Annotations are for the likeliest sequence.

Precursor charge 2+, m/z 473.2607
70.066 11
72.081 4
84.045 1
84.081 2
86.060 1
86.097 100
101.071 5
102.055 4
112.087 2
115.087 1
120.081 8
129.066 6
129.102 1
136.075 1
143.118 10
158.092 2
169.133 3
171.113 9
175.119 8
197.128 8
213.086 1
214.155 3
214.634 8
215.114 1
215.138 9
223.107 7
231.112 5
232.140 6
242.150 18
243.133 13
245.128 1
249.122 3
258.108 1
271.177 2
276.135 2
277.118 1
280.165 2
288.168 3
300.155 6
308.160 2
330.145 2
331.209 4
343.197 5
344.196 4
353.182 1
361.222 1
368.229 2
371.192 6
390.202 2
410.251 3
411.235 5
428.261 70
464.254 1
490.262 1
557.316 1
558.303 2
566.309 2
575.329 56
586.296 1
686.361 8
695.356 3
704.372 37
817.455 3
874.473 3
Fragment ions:
ion	m/z
immonium L/I	86.097
y4	575.329
y5	704.372
b2	242.150
IE internal	243.133
IE-CO internal	215.138
y5-H2O	686.361
b3	371.192
a1	101.071
a3	343.197
immonium E	102.055
y4²⁺	288.168
a2	214.155
y6	817.455
y4-NH3	558.303
immonium K-NH3	84.081
immonium E-H2O	84.045
y4-H2O	557.316
b3-H2O	353.182
y1-H2O	129.102
precursor-H2O²⁺	464.254
ID: QIEKNWK (favoured, 75%)

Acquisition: Sampled organism(s): Homo sapiens. For digestion, trypsin was used. Source instrument: Q Exactive.